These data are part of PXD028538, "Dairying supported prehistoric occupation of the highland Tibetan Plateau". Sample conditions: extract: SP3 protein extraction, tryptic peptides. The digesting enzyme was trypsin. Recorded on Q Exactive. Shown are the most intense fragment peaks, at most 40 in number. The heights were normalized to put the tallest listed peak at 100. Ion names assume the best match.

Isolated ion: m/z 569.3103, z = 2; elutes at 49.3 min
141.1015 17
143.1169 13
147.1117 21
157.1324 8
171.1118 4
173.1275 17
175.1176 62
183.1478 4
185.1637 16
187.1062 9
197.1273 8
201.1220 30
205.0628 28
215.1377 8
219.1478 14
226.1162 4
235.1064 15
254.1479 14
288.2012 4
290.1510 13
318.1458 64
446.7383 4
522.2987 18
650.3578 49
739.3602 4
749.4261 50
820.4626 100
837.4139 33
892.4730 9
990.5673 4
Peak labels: 175.1176 y1, 288.2012 y2, 522.2987 y4, 650.3578 y5, 749.4261 y6, 820.4626 y7, 990.5673 y9, 205.0628 b2, 318.1458 b3, 254.1479 b3-CH4SO, 290.1510 a3, 143.1169 int(GL-CO), 171.1118 int(GL), 235.1064 int(AY)
Top hit: M(ox)GLAVQAYLR
Match confidence: 99%
Modifications: oxidation on M1
Explained intensity: 68%
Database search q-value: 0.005
Observed mass: 1136.606 Da